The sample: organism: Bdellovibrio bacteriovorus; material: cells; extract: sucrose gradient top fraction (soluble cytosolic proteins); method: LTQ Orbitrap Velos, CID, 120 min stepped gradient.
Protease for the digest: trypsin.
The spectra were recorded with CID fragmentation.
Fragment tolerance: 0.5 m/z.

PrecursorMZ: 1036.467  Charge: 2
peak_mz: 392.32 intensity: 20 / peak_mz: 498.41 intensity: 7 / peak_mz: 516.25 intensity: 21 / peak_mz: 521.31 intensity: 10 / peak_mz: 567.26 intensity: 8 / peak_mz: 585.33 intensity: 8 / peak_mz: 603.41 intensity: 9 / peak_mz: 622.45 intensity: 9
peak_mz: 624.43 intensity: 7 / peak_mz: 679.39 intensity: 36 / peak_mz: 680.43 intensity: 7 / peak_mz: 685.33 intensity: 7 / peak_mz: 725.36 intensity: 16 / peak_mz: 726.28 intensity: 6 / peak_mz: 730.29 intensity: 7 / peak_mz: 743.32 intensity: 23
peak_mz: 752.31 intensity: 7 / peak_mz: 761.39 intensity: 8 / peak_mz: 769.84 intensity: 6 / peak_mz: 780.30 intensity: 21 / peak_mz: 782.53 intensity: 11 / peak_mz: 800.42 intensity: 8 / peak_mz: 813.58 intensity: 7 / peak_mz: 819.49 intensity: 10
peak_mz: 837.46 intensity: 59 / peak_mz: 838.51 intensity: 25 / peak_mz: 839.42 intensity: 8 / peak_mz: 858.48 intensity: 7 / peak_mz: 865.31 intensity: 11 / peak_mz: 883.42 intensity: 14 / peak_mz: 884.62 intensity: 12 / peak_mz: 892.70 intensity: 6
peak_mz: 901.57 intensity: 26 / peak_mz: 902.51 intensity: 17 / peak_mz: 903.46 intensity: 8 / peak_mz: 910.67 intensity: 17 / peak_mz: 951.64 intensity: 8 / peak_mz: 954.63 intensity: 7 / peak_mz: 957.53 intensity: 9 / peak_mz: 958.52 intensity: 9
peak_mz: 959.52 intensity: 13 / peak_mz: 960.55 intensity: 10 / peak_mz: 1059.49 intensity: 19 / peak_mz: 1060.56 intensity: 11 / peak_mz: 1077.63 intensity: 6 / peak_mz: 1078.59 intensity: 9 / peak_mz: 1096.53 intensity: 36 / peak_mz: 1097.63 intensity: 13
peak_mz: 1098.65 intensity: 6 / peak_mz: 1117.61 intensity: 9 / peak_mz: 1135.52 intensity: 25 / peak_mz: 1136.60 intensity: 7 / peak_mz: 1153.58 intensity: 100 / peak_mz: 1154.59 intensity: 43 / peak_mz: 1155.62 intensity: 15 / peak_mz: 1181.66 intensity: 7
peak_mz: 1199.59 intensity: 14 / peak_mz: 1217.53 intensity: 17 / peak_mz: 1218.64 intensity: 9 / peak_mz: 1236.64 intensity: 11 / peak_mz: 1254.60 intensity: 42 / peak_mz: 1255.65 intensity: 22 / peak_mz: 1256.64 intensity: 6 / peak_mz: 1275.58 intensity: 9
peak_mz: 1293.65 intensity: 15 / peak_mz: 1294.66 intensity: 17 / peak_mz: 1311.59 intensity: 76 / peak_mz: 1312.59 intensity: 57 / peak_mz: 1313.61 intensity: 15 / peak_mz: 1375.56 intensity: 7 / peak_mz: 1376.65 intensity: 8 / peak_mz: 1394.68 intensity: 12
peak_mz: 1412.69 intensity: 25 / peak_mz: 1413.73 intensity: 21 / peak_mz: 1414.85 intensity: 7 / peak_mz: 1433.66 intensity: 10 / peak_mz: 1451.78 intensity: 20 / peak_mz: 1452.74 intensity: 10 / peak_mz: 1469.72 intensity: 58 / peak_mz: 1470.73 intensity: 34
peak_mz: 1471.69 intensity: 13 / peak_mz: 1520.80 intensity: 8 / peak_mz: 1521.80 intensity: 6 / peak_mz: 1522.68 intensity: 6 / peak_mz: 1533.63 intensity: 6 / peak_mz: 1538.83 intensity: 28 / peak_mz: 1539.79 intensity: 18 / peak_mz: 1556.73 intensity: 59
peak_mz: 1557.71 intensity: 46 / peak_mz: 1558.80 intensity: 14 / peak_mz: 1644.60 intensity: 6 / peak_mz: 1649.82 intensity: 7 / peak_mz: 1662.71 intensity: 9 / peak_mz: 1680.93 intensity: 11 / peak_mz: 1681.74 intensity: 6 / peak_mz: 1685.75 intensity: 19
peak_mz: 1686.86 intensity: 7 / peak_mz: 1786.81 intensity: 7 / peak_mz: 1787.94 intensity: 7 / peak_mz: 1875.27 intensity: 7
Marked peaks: y4 392.32; y5 521.31; y6 622.45; y7 679.39; y8 780.30; y9 837.46; y12 1096.53; y13 1153.58; y14 1254.60; y15 1311.59; y16 1412.69; y17 1469.72; y18 1556.73; y19 1685.75; y20 1786.81; b5 516.25; b6 603.41; b8 761.39; b12 1077.63; y9-H2O 819.49; y12-H2O 1078.59; y13-H2O 1135.52; y14-H2O 1236.64; y15-H2O 1293.65; y15-NH3 1294.66; y16-H2O 1394.68; y17-H2O 1451.78; y18-H2O^2 769.84; b6-H2O 585.33; b8-H2O 743.32; b9-H2O 800.42; b11-H2O 958.52; b12-H2O 1059.49; b14-H2O 1217.53; b16-H2O 1375.56; b16-NH3 1376.65; b18-H2O 1533.63; b19-H2O 1662.71; y7 13C 680.43; y9 13C 838.51; b12-H2O 13C 1060.56; y12 13C 1097.63; y13 13C 1154.59; b14-H2O 13C 1218.64; y14 13C 1255.65; y15 13C 1312.59; y16 13C 1413.73; y17-H2O 13C 1452.74; y17 13C 1470.73; y18 13C 1557.71; y19 13C 1686.86; y20 13C 1787.94
Leading candidate: PTSTESGTGTGTGTGTGTESGTK
ID confidence: high, 98%
Modified residues: none | Monoisotopic mass: 2070.9189 Da | Cleavages seen: 16 of 22 | Protein: Uncharacterized protein (Bd2212, Q6ML11) | Position in protein: 539-561 | Taxon: Bdellovibrio bacteriovorus | Residues the ladder does not order: P1-S3, G13-T14, S20-K23